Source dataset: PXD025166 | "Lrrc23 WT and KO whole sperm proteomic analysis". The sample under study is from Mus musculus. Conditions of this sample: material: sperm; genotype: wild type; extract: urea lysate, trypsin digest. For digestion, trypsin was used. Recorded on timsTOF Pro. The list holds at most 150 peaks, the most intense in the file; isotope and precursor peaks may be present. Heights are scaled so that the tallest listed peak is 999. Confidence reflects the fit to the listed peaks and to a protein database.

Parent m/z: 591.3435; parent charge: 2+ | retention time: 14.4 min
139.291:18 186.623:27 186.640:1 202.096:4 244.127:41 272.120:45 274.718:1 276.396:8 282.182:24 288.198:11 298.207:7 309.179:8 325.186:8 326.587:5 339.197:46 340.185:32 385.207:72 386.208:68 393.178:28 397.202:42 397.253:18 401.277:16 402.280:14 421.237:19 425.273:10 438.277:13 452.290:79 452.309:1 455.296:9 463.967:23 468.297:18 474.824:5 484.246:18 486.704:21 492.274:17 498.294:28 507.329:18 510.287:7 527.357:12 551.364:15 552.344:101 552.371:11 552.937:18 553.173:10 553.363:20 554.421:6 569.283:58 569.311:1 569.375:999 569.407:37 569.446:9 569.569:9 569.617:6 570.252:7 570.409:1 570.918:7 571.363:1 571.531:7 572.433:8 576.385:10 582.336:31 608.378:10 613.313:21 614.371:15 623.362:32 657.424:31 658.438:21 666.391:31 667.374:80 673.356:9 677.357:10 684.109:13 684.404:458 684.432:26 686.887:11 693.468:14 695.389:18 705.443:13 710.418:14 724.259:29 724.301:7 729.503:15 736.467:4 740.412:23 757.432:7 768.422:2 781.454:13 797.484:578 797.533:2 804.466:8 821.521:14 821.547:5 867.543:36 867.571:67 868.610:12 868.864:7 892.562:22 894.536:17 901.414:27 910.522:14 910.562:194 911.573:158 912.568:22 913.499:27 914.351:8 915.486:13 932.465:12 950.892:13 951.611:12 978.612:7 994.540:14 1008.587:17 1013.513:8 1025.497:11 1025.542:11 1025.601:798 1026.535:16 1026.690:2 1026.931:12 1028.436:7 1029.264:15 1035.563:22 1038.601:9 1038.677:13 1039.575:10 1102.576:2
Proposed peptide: [+57.0215]-VDILDPALLR
Confidence in the match: fairly confident
Elemental formula: C53H92N14O16 | Mass error: -7.7 ppm | Share of listed intensity explained: 70% | Backbone bonds with an ion: 6 of 9 | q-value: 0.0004 | Measured neutral mass: 1180.672 Da
Peak annotations:
m/z 569.375: y5
m/z 1025.601: y9
m/z 797.484: y7
m/z 684.404: y6
m/z 910.562: y8
m/z 911.573: y8 13C
m/z 552.344: y5-NH3
m/z 667.374: y6-NH3
m/z 385.207: b3
m/z 272.120: b2
m/z 244.127: a2
m/z 666.391: y6-H2O
m/z 582.336: parent-H2O++
m/z 498.294: b4
m/z 282.182: int PAL
m/z 912.568: y8 13C2
m/z 892.562: y8-H2O
m/z 613.313: b5
m/z 1008.587: y9-NH3
m/z 288.198: y2
m/z 455.296: y4-NH3